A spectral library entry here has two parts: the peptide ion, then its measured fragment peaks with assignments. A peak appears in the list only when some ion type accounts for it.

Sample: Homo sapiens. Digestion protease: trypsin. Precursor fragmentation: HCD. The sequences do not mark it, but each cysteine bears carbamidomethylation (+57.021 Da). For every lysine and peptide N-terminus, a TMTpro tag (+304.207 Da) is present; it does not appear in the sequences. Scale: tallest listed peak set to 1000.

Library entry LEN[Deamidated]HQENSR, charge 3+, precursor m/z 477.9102
[157.108,107] [y1-H2O];
[158.092,379] [y1-NH3];
[175.119,953] [y1];
[245.124,133] [y2-NH3];
[262.151,129] [y2];
[266.124,104] [int. HQ];
[305.214,319] [cleaved tag];
[359.168,110] [y3-NH3];
[376.194,277] [y3];
[385.681,335] [y6++];
[400.216,278] [b4++];
[418.298,197] [b1];
[471.906,199] [parent-H2O+++];
[472.234,103] [parent-NH3+++];
[505.235,516] [y4];
[547.340,187] [b2];
[615.283,138] [y5-H2O];
[616.266,307] [y5-NH3];
[633.293,1000] [y5];
[662.367,538] [b3];
[770.351,252] [y6];
[799.425,146] [b4];
[885.379,176] [y7]
Confidence: 99%